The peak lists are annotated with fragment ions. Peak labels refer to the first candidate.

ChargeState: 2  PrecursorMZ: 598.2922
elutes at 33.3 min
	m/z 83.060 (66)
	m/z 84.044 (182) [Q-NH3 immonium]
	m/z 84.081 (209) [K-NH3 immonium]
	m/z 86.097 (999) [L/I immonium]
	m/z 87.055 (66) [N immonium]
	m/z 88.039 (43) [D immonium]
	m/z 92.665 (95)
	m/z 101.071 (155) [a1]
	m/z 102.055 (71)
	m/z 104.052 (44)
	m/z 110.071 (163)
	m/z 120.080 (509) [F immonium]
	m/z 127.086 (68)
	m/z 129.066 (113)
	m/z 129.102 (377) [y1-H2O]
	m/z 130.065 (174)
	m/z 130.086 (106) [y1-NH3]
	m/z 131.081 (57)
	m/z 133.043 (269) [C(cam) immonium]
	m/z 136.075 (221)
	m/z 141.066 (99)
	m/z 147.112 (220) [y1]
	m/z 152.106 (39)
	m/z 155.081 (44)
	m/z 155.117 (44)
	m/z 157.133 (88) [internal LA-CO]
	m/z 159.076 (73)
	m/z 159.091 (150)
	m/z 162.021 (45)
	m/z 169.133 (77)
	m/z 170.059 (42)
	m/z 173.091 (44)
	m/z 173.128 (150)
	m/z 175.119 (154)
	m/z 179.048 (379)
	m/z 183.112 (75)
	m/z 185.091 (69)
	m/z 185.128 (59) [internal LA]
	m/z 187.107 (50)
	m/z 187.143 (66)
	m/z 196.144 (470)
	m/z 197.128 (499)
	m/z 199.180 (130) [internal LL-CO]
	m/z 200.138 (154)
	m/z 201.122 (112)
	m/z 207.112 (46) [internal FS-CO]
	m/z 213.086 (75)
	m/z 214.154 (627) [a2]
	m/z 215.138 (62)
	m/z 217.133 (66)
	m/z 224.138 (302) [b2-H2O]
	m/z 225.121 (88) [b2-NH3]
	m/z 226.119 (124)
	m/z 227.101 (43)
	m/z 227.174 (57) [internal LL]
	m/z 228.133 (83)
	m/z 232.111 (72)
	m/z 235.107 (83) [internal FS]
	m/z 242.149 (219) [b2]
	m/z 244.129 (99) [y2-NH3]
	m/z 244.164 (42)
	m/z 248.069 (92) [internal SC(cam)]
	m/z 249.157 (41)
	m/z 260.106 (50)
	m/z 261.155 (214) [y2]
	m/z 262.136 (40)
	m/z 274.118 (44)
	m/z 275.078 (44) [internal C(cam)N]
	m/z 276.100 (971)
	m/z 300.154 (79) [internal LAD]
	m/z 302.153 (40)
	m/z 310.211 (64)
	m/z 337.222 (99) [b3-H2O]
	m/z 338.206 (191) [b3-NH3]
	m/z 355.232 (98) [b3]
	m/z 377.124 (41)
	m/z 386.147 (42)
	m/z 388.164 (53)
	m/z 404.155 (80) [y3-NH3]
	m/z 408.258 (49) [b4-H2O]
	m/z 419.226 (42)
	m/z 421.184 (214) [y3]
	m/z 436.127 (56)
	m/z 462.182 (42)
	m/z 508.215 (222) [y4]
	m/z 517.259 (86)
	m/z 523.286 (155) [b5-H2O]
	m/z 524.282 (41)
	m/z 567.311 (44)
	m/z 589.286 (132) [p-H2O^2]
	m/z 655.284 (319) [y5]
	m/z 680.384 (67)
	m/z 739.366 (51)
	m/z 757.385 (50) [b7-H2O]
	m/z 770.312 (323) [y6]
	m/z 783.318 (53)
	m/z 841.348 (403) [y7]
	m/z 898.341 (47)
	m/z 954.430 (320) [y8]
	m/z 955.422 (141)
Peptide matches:
* QLLADFSC(cam)NK (0.99)
Formula: C51H82N14O17S | Calculated mass: 1194.5703 Da | Backbone bonds with an ion: 8 of 9 | Protein's organism: Homo sapiens | Residues the ladder does not order: Q1-L2

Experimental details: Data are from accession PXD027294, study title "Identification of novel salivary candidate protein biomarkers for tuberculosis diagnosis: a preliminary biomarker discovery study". In terms of species, the sample is from Homo sapiens. Recorded for this sample: material: saliva. Digestion of the proteins employed trypsin. Acquired on Q Exactive with HCD.